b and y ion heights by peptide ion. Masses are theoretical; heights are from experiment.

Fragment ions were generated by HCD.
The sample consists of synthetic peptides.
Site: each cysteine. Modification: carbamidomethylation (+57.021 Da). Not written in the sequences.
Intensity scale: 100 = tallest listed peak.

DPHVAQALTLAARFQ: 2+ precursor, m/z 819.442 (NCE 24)
147.076 1 y1
294.145 1 y2
350.146 4 b3
449.214 6 b4
450.246 2 y3
520.251 2 b5
521.283 3 y4
592.320 4 y5
648.310 2 b6
672.873 2 b13(2+)
705.404 3 y6
713.402 52 y13(2+)
719.347 2 b7
746.407 3 b14(2+)
761.928 100 y14(2+)
806.452 5 y7
832.431 2 b8
919.536 4 y8
933.479 1 b9
990.573 4 y9
1046.563 1 b10
1117.600 1 b11
1118.632 4 y10
1188.637 1 b12
1189.669 14 y11
1288.737 4 y12
1344.738 1 b13
1491.807 1 b14

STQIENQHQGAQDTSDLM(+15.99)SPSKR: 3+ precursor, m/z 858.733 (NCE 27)
175.119 16 y1
189.087 27 b2
317.146 70 b3
361.187 6 y6(2+)
417.729 38 y7(2+)
430.230 35 b4
487.299 21 y4
518.758 12 y9(2+)
559.272 22 b5
569.282 33 y10(2+)
574.331 24 y5
626.796 7 y11(2+)
673.315 8 b6
690.825 14 y12(2+)
719.321 9 b13(2+)
721.366 20 y6
726.343 8 y13(2+)
754.854 30 y14(2+)
801.374 13 b7
818.883 23 y15(2+)
834.450 17 y7
870.875 7 b16(2+)
887.413 60 y16(2+)
938.433 10 b8
949.477 14 y8
951.442 14 y17(2+)
1008.464 80 y18(2+)
1036.509 19 y9
1066.491 13 b9
1072.985 100 y19(2+)
1129.527 81 y20(2+)
1137.557 16 y10
1193.556 32 y21(2+)
1194.550 27 b11
1252.584 12 y11
1322.608 9 b12
1508.701 7 y14
1740.742 6 b16

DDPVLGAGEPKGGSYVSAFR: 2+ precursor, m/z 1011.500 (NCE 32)
175.119 6 y1
328.114 34 b3
427.182 38 b4
480.257 8 y4
536.283 3 y10(2+)
540.266 14 b5
540.272 14 b11(2+)
584.809 12 y11(2+)
597.288 12 b6
597.293 12 b13(2+)
668.325 11 b7
677.841 4 y13(2+)
713.360 6 y14(2+)
725.346 5 b8
741.870 20 y15(2+)
742.388 12 y6
798.412 35 y16(2+)
854.389 8 b9
886.442 5 y8
896.473 100 y18(2+)
943.463 19 y9
953.987 6 y19(2+)
1071.558 4 y10
1168.611 92 y11
1297.654 6 y12
1354.675 36 y13
1425.712 16 y14
1482.734 54 y15
1595.818 21 y16

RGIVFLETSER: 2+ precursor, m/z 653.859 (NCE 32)
175.119 100 y1
214.130 2 b2
304.162 4 y2
327.214 4 b3
343.721 3 b6(2+)
391.194 4 y3
408.242 2 b7(2+)
426.282 8 b4
458.766 2 b8(2+)
492.241 35 y4
573.351 13 b5
686.435 17 b6
734.368 10 y6
815.477 43 b7
881.436 16 y7
916.525 10 b8
980.505 10 y8
1003.557 9 b9
1093.589 6 y9
1132.600 45 b10
1150.610 36 y10

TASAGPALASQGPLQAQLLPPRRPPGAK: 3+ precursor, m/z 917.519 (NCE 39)
147.113 9 y1
173.092 45 b2
260.124 20 b3
313.193 7 y6(2+)
372.224 8 y4
388.183 4 b5
469.277 44 y5
488.296 11 y9(2+)
625.378 14 y6
665.409 5 y12(2+)
700.928 9 y13(2+)
764.957 7 y14(2+)
870.026 33 y16(2+)
898.536 71 y17(2+)
962.566 30 y18(2+)
975.585 32 y9
1006.082 68 y19(2+)
1041.600 100 y20(2+)
1098.142 30 y21(2+)
1133.661 15 y22(2+)
1182.187 26 y23(2+)
1201.753 7 y11
1210.698 23 y24(2+)
1289.732 7 y26(2+)

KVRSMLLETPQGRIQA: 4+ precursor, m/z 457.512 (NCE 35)
218.114 3 y2
239.148 2 b6(3+)
301.676 2 b5(2+)
331.198 2 y3
358.218 31 b6(2+)
385.219 32 y7(2+)
414.760 55 b7(2+)
479.281 53 b8(2+)
487.299 3 y4
529.805 31 b9(2+)
544.320 100 y5
578.331 3 b10(2+)
602.344 8 b5
672.379 46 y6
715.428 32 b6
748.922 2 b13(2+)
769.432 27 y7
828.512 22 b7
957.555 15 b8
1058.603 4 b9

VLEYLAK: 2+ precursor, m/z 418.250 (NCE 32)
147.113 26 y1
213.160 32 b2
218.150 71 y2
331.234 43 y3
342.202 3 b3
368.716 2 y6(2+)
494.297 46 y4
505.266 1 b4
623.340 100 y5
736.424 76 y6

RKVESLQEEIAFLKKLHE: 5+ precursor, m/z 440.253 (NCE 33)
148.060 33 y1
285.119 51 y2
285.203 6 b2
300.677 12 b5(2+)
327.700 6 y5(2+)
357.219 42 b6(2+)
384.242 25 y6(2+)
398.203 17 y3
421.248 24 b7(2+)
457.777 57 y7(2+)
485.769 15 b8(2+)
493.295 100 y8(2+)
513.314 24 b4
526.298 27 y4
549.837 46 y9(2+)
600.346 19 b5
614.358 12 y10(2+)
654.393 44 y5
678.880 6 y11(2+)
713.430 19 b6
767.477 29 y6
914.546 13 y7
985.583 5 y8

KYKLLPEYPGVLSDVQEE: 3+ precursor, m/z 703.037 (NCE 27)
148.060 100 y1
277.103 31 y2
292.166 2 b2
323.718 3 b5(2+)
405.162 14 y3
420.261 3 b3
436.766 3 b7(2+)
518.297 10 b8(2+)
533.345 4 b4
566.824 3 b9(2+)
595.334 7 b10(2+)
644.869 40 b11(2+)
646.429 30 b5
701.411 19 b12(2+)
744.927 9 b13(2+)
802.440 81 b14(2+)
819.373 2 y7
851.974 42 b15(2+)
872.524 4 b7
916.004 49 b16(2+)
980.525 25 b17(2+)
1035.587 16 b8
1072.516 4 y10
1189.662 2 b10
1288.730 3 b11

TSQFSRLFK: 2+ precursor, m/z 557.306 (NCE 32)
147.113 34 y1
189.087 25 b2
294.181 19 y2
317.146 8 b3
354.177 7 b6(2+)
399.237 2 y6(2+)
407.265 5 y3
410.719 2 b7(2+)
463.266 28 y7(2+)
464.214 3 b4
484.253 1 b8(2+)
506.782 52 y8(2+)
563.366 7 y4
650.398 46 y5
707.347 17 b6
797.467 100 y6
820.431 16 b7
925.525 50 y7
967.500 22 b8
1012.557 12 y8

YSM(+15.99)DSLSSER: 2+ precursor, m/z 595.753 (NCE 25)
175.119 13 y1
251.103 42 b2
304.162 7 y2
391.194 28 y3
398.138 9 b3
470.706 100 y8(2+)
478.226 74 y4
513.165 20 b4
514.222 85 y9(2+)
591.310 38 y5
600.197 10 b5
678.342 50 y6
713.281 7 b6
793.369 95 y7
800.313 3 b7
940.404 71 y8
1027.436 49 y9